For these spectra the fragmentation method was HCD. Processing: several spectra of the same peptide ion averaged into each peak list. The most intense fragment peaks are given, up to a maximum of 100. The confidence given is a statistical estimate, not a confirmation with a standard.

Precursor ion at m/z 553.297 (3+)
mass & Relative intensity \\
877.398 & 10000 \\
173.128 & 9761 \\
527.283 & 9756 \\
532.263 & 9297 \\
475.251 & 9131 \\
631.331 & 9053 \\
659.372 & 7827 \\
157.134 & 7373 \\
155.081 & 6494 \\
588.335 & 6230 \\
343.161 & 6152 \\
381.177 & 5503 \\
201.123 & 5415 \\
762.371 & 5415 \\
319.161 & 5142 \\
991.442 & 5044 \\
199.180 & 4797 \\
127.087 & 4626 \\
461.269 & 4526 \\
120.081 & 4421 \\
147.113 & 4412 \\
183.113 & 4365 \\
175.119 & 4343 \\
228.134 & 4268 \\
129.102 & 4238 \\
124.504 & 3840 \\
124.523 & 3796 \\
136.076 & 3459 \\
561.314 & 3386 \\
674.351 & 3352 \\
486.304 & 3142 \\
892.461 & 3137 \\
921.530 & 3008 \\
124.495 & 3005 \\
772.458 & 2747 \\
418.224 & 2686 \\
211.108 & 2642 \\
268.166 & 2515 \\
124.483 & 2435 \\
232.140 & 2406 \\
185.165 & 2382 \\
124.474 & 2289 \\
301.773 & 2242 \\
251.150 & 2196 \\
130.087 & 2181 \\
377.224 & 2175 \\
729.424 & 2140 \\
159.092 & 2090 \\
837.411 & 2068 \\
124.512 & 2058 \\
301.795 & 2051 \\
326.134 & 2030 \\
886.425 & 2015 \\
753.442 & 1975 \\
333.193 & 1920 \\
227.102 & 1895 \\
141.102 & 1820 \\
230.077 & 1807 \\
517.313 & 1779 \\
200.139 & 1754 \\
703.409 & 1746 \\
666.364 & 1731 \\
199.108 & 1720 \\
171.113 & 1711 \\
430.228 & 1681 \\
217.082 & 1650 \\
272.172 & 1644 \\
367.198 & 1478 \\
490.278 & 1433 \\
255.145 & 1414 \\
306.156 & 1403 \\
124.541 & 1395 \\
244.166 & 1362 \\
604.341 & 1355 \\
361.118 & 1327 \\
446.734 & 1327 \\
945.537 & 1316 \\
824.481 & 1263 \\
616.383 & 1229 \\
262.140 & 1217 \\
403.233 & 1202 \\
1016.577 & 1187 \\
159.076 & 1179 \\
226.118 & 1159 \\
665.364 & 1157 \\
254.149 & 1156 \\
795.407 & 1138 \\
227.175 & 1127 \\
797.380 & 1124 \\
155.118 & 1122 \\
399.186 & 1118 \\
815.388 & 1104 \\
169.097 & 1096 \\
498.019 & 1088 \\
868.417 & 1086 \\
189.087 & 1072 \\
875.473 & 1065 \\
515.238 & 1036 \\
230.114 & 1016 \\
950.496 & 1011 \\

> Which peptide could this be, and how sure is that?
TVIGEGGSGGALAIGVGDK, secure, 99%

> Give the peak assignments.
* 129.102 = y1-H2O
* 130.087 = y1-NH3
* 147.113 = y1
* 173.128 = a2
* 183.113 = b2-H2O
* 201.123 = b2
* 262.140 = y2
* 319.161 = y3
* 475.251 = y5
* 588.335 = y6
* 659.372 = y7
* 772.458 = y8
* 797.380 = b10-H2O
* 815.388 = b10
* 868.417 = b11-H2O
* 886.425 = b11

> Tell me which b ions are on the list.
b2, b10 and b11.

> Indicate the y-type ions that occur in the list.
y1, y2, y3, y5, y6, y7 and y8.

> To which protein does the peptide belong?
Acetyl-coenzyme A carboxylase carboxyl transferase subunit alpha (accA, P0ABD5), residues 198 to 216.